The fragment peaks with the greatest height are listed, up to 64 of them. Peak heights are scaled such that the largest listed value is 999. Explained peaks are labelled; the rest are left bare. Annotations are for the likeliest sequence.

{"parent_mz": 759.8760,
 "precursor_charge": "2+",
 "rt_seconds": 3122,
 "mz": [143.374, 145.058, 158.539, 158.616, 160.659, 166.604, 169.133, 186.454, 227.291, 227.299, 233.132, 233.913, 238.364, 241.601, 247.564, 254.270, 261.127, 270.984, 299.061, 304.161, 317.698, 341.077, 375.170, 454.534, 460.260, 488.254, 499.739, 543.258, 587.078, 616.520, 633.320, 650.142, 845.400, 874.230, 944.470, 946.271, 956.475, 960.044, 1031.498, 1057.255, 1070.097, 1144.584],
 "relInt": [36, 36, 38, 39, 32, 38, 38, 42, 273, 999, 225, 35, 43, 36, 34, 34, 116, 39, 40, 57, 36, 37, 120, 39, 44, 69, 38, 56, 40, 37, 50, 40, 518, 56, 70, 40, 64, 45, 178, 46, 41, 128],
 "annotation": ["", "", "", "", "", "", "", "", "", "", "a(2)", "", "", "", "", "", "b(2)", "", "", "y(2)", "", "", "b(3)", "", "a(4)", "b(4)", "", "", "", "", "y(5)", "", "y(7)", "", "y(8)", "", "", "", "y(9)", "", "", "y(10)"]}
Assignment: M(+15.99)INLSVPDTIDER - high, 99%
Chemical formula: C63H107N17O24S | Explained intensity: 39% | Observed mass: 1517.737 Da

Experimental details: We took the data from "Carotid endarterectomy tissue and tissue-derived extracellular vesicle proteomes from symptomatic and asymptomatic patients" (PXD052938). The biological material was derived from Homo sapiens. The peptides result from digestion with trypsin. Acquisition details: instrument Orbitrap Exploris 480, fragmentation HCD.